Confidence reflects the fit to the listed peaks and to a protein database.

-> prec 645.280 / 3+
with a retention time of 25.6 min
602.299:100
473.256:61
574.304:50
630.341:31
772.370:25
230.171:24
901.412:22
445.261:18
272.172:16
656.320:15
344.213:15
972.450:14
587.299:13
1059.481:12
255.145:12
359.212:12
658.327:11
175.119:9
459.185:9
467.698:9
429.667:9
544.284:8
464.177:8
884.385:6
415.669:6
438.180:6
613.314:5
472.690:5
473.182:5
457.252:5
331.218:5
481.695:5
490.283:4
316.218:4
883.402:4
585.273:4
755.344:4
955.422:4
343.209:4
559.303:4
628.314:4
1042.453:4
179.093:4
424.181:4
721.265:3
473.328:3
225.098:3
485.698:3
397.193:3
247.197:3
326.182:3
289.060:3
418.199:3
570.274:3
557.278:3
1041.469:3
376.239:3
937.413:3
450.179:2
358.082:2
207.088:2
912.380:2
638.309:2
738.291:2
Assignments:
175.119	y1 +R
272.172	y2 +P
343.209	y3 +A
457.252	y4 +N
544.284	y5 +S
658.327	y6 +N
772.370	y7 +N
901.412	y8 +E
972.450	y9 +A
1059.481	y10 +S
359.212	b1 +[TMT6plex]-E
473.256	b2 +N
587.299	b3 +N
738.291	b4 +C[Trioxidation]
438.180	b5 2+ +H
481.695	b6 2+ +S
255.145	y2-NH3
326.182	y3-NH3
755.344	y7-NH3
883.402	y8-H2O
884.385	y8-NH3
955.422	y9-NH3
1041.469	y10-H2O
1042.453	y10-NH3
570.274	b3-NH3
721.265	b4-NH3
429.667	b5-NH3 2+
472.690	b6-H2O 2+
473.182	b6-NH3 2+
331.218	a1
445.261	a2
559.303	a3
207.088	int. HS-H2O
225.098	int. HS
289.060	int. C[Trioxidation]H
230.171	cleaved tag
ID: [TMT6plex]-ENNC[Trioxidation]HSAENNSNAPR
ID confidence: 0.90
Mods: a TMT 6/10/11-plex tag on the N-terminus and trioxidation on C4
Elemental formula: C70[13C]4H117N26[15N]O32S
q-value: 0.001
Measured neutral mass: 1932.818 Da

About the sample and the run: The sample under study is from Homo sapiens. Sample conditions: material: cells; medium: IMDM with GlutaMAX and 10% fetal bovine serum; extract: pSer/pThr phosphopeptides (Ti4+-IMAC). Enzyme used for proteolysis: trypsin. Instrument: Q Exactive Plus (fragmentation by HCD).